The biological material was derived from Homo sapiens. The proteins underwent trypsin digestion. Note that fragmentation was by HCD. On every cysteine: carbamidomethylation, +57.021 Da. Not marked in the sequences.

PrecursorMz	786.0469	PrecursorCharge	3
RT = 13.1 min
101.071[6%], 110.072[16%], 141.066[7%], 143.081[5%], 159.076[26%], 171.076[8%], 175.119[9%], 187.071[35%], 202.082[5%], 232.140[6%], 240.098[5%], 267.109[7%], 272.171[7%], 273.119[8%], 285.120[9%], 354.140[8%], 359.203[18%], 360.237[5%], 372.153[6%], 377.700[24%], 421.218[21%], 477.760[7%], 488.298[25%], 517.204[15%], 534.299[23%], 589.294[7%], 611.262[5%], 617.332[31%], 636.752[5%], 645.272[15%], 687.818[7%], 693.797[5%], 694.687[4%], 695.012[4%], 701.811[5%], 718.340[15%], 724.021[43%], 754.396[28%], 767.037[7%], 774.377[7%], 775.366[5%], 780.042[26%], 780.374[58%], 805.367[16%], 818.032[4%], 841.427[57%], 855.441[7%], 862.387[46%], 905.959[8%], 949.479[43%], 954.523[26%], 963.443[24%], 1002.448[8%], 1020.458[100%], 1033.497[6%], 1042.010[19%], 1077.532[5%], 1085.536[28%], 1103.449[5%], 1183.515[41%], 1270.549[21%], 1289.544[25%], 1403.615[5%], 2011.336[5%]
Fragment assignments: 101.071 (Imm-Q), 110.072 (Imm-H), 159.076 (a2), 175.119 (y1), 187.071 (b2), 232.140 (y2), 267.109 (int. HE), 273.119 (int. SGQ), 354.140 (int. SHE), 360.237 (y3), 377.700 (y6++), 421.218 (y7++), 477.760 (y8++), 488.298 (y4), 534.299 (y9++), 617.332 (y5), 636.752 (b12-NH3++), 645.272 (b12++), 695.012 (y18+++), 701.811 (b13++), 724.021 (y19+++), 754.396 (y6), 767.037 (y20+++), 780.042 (p-H2O+++), 780.374 (p-NH3+++), 841.427 (y7), 855.441 (y14++), 905.959 (y15++), 949.479 (y16++), 954.523 (y8), 1033.497 (y18-NH3++), 1042.010 (y18++), 1085.536 (y19++), 1289.544 (b12)
Sequence: GESGQSTNREQDLLSHEQKGR
Assignment confidence: confident, 99%
Modified residues: none
Calculated monoisotopic mass: 2355.1163 Da
Error: +1.1 ppm
Explained intensity: 62%
Protein: Semenogelin-1 (SEMG1, P04279)
Position in protein: 405-425